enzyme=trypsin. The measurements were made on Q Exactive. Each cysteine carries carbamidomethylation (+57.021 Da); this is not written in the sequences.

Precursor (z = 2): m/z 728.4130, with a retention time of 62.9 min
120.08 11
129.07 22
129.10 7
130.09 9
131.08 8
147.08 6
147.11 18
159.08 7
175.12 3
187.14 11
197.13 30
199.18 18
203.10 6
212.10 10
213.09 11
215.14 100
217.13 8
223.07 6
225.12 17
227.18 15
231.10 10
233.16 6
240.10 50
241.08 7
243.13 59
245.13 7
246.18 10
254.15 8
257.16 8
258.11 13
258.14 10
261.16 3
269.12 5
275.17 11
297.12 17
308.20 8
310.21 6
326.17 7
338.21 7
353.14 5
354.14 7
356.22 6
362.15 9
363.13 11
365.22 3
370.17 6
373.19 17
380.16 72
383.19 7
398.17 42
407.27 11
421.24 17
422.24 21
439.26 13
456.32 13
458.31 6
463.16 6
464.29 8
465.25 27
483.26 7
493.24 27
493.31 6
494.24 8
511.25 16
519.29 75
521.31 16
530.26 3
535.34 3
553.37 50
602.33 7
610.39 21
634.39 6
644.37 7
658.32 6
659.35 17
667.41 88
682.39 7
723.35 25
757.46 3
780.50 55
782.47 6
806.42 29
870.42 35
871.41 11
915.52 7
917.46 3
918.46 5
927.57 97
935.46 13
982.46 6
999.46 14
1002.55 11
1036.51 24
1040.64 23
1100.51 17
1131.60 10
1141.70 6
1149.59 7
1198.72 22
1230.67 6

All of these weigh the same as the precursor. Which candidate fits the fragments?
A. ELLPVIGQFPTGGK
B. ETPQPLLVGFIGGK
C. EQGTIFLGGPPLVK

Answer C: EQGTIFLGGPPLVK.

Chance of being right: 0.99
Matched peaks: 147.11: y1; 246.18: y2; 456.32: y4; 553.37: y5; 610.39: y6; 667.41: y7; 780.50: y8; 927.57: y9; 464.29: y9++; 1040.64: y10; 1141.70: y11; 1198.72: y12; 258.11: b2; 129.10: y1-H2O; 130.09: y1-NH3; 240.10: b2-H2O; 241.08: b2-NH3; 297.12: b3-H2O; 398.17: b4-H2O; 511.25: b5-H2O; 658.32: b6-H2O; 212.10: int GGP; 308.20: int PPL; 310.21: int PLV; 365.22: int GPPL; 407.27: int PPLV; 120.08: imm. F